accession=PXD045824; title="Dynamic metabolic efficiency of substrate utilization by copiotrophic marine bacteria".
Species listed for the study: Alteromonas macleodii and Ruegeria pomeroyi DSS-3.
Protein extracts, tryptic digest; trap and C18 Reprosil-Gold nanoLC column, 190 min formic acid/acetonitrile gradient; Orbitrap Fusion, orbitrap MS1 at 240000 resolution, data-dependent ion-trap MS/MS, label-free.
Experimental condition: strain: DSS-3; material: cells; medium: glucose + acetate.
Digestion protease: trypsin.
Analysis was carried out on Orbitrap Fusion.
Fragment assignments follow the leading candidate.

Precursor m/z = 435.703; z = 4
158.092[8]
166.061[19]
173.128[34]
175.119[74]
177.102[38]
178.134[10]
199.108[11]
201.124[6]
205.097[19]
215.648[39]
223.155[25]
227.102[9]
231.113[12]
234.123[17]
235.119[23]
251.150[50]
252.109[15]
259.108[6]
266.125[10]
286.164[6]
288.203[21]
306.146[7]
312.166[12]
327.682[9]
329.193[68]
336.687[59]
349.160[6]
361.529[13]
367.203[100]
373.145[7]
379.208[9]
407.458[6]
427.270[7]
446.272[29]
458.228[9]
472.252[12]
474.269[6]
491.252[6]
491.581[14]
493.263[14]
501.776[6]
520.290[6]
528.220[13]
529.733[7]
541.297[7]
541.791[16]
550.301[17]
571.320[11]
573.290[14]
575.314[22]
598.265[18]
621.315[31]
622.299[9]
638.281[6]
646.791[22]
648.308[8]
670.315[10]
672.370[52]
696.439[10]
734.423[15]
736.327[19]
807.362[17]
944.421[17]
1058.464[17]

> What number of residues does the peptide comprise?
Number of residues: 16.

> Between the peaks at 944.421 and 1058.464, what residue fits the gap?
With a residue mass of 114.043, asparagine (N) matches the gap of 114.043.

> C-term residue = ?
R, arginine.

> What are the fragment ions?
175.119 = y1 +R; 329.193 = y3 +PG; 736.327 = y6 +DYE; 807.362 = y7 +A; 944.421 = y8 +H; 1058.464 = y9 +N; 529.733 = y9++; 598.265 = y10++ +H; 646.791 = y11++ +P; 158.092 = y1-NH3; 312.166 = y3-NH3; 638.281 = y11-NH3++; 306.146 = internal-GFT; 349.160 = internal-PHN

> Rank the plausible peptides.
AAGFTPHNHADYEPGR 99%

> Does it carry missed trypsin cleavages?
None present.

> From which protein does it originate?
Glyoxalase family protein (SPO0313, Q5LXA3, Ruegeria pomeroyi), residues 93 to 108.

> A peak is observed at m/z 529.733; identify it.
m/z 529.733 is due to y9++, that is, the last 9 residues (NHADYEPGR), charge 2+.

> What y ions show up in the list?
y1, y3, y6, y7, y8, y9, y10 and y11.